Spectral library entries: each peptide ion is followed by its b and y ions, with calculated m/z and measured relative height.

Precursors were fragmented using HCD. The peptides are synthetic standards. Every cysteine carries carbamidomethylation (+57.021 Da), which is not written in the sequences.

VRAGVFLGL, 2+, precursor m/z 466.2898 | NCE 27
132.10 29 y1
189.12 69 y2
256.18 2 b2
302.21 8 y3
315.69 4 b6++
372.23 3 b7++
400.74 2 b8++
449.28 2 y4
483.30 13 b5
630.37 72 b6
743.46 100 b7
800.48 56 b8

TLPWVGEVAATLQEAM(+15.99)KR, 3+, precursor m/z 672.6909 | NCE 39
175.12 100 y1
215.14 42 b2
450.25 16 y3
521.29 34 y4
567.80 27 y10++
617.33 14 y11++
650.33 53 y5
710.37 34 y13++
759.90 26 y14++
778.39 69 y6
891.47 36 y7
901.47 21 y16++
992.52 43 y8
1063.56 48 y9
1134.59 58 y10
1233.66 28 y11
1419.73 18 y13

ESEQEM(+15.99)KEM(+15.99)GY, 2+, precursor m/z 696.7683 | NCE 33
182.08 67 y1
217.08 39 b2
239.10 100 y2
322.14 20 y5++
346.12 13 b3
386.14 47 y3
395.66 1 y6++
439.68 4 b7++
460.18 2 y7++
474.18 13 b4
504.20 7 b8++
524.21 8 y8++
577.72 3 b9++
588.73 2 y9++
603.23 10 b5
632.25 2 y10++
643.28 60 y5
750.26 3 b6
790.31 45 y6
878.36 4 b7
919.35 41 y7
1007.40 10 b8
1047.41 12 y8
1154.43 5 b9
1176.45 6 y9
1211.46 2 b10
1263.49 2 y10

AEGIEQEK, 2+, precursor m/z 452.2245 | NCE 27
147.11 4 y1
201.09 34 b2
258.11 9 b3
276.16 4 y2
371.19 6 b4
404.21 6 y3
416.71 2 y7++
533.26 18 y4
646.34 5 y5
703.36 100 y6
832.40 6 y7